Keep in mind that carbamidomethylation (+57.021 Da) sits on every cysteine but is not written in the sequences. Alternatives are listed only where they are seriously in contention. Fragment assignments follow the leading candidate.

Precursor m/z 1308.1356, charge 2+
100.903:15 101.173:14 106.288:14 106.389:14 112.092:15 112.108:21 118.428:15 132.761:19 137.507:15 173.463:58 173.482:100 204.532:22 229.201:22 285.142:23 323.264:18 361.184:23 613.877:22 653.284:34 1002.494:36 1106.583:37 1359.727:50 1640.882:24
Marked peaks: {"361.184": "y_3 +GER", "653.284": "y_5 +YE", "1106.583": "y_9", "1359.727": "y_12 +PGV"}
ID: SEIFSTYADNQPGVLIQVYEGER
Assignment confidence: 60%
Measured neutral mass: 2614.257 Da

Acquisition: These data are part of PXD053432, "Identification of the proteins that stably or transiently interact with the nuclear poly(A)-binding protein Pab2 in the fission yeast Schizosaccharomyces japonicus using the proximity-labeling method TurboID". Sample origin: Schizosaccharomyces japonicus. Sample details: material: vegetative cells; genotype: Pab2-TurboID fusion; treatment: bait: Pab2-TurboID proximity labeling; extract: streptavidin enrichment of biotinylated proteins. Protease used: trypsin. The measurements used Orbitrap Fusion as the mass spectrometer and HCD for fragmentation.